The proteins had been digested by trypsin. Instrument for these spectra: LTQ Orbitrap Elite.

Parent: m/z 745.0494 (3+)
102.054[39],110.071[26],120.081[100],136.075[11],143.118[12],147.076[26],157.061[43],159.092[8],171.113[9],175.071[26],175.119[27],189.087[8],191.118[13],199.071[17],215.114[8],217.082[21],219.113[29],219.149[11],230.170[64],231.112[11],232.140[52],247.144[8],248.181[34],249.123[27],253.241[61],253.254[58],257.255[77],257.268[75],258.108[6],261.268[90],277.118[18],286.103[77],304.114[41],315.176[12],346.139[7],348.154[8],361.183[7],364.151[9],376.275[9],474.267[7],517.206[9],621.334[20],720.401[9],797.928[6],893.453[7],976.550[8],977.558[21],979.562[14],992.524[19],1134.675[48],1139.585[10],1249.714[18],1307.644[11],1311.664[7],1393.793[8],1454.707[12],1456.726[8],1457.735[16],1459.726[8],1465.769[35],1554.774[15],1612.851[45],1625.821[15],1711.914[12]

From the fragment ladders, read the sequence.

Neutral precursor mass: 2232.126 Da, from m/z 745.0494 at charge 3+.

The y series goes from the C-terminus, and its starting value is water plus a proton (19.018):
y1 175.119: +156.101 = R
y2 232.140: +57.021 = G
y3 361.183: +129.043 = E
y4 474.267: +113.084 = L/I
y5 621.334: +147.067 = F
y6 720.401: +99.067 = V
y8 1134.675: +414.274 = a gap, perhaps G + K(+229.16)
y9 1249.714: +115.039 = D
y11 1465.769: +216.055 = a gap, perhaps D + T, or E + S
y12 1612.851: +147.082 = F
y13 1711.914: +99.063 = V
Difference between MH+ and the last y ion: 521.22 = residues not identified by this step

Reading from the N-terminal end, the b series starts at a proton (1.007):
b2 175.071: +174.064 = tentatively S + S
b3 304.114: +129.043 = E

The complement of y 1711.914 lies 218.11 from b 304.114: a gap, perhaps A + F

Together the steps give [174.064]E[218.11]VF[216.055]D[414.274]VFLEGR, with each open stretch written as its mass. Mass does not tell L from I, so L stands for either.

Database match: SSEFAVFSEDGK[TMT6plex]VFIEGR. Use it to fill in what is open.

The gap of 174.064 is SS, calculated 174.064.
The gap of 218.11 is FA, calculated 218.106.
The gap of 216.055 is SE, calculated 216.075.
The gap of 414.274 is GK[TMT6plex], calculated 414.279.
Calculated mass 2232.127 Da; observed 2232.126 Da.

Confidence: 99%
Interpreted peaks: immonium E 102.054, immonium F 120.081, a2 147.076, b2-H2O 157.061, b2 175.071, y1 175.119, y2-NH3 215.114, cleaved tag 230.170, y2 232.140, b3-H2O 286.103, b3 304.114, int SEF-H2O 346.139, int EFA 348.154, y3 361.183, int SEF 364.151, y4 474.267, y5 621.334, y6 720.401, y12-H2O++ 797.928, y8 1134.675, y9 1249.714, y11 1465.769, y12 1612.851, y13 1711.914